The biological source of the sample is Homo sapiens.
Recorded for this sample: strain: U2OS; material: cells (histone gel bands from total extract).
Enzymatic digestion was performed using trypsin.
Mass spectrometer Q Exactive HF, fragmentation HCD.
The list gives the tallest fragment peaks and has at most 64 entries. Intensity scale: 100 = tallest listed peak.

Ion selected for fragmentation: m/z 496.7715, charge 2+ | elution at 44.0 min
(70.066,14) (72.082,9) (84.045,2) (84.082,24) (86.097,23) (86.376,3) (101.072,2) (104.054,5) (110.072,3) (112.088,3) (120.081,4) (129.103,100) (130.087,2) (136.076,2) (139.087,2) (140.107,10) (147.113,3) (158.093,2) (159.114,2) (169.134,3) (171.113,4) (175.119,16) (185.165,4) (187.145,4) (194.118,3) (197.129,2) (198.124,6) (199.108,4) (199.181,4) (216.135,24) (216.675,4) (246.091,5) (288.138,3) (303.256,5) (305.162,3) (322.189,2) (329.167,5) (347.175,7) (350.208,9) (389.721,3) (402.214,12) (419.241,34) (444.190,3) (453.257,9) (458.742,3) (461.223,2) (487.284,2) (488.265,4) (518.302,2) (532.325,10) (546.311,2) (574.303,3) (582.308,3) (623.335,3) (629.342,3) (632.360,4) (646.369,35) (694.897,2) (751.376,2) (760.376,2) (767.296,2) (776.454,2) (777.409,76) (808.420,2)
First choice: SKMNIPFR
Est. probability: 99%
Close rivals: -
Modifications: none
Calculated mass: 991.5273 Da
Mass error: +1.1 ppm
Backbone bonds with an ion: 7 of 7
Protein: Phosphoserine aminotransferase (PSAT1, Q9Y617)
Taxon: Homo sapiens
Precursor neutral mass: 991.528 Da
Order taken from the database: none
Assigned peaks: 70.066 -> imm. P, 84.082 -> imm. K-NH3, 86.097 -> imm. L/I, 104.054 -> imm. M, 112.088 -> imm. R-NH3, 120.081 -> imm. F, 158.093 -> y1-NH3, 175.119 -> y1, 198.124 -> b2-H2O, 199.108 -> b2-NH3, 216.135 -> b2, 246.091 -> MN internal, 305.162 -> y2-NH3, 322.189 -> y2, 329.167 -> b3-H2O, 347.175 -> b3, 402.214 -> y3-NH3, 419.241 -> y3, 444.190 -> b4-NH3, 453.257 -> y7++, 461.223 -> b4, 532.325 -> y4, 546.311 -> a5, 574.303 -> b5, 629.342 -> y5-NH3, 646.369 -> y5, 760.376 -> y6-NH3, 777.409 -> y6